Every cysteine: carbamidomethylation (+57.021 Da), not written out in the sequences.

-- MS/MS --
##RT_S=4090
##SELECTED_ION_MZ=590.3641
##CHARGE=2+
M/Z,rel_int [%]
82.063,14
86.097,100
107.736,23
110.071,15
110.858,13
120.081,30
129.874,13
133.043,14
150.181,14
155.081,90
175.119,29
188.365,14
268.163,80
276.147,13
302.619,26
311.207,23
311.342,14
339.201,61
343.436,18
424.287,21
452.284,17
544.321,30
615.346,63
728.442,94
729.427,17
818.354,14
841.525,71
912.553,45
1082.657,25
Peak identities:
mz,ion
175.119,y1 +R
544.321,y5
615.346,y6 +A
728.442,y7 +L
841.525,y8 +L
912.553,y9 +A
1082.657,y11 +GL
155.081,b2 +PG
268.163,b3 +L
339.201,b4 +A
452.284,b5 +L
311.207,a4
424.287,a5
86.097,L/I immonium
Plausible peptides:
* PGLALLAANALR 99%
Formula: C53H94N16O14
Precursor mass error: +0.1 ppm
Backbone bonds with an ion: 8 of 11
Protein's organism: Aspergillus brasiliensis
Observed mass: 1178.714 Da
Order taken from the database: A8-L11

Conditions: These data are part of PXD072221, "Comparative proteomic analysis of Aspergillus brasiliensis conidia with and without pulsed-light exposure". The origin of the sample is Aspergillus brasiliensis CBS 101740. Protease for the digest: trypsin. Data acquired on Q Exactive HF.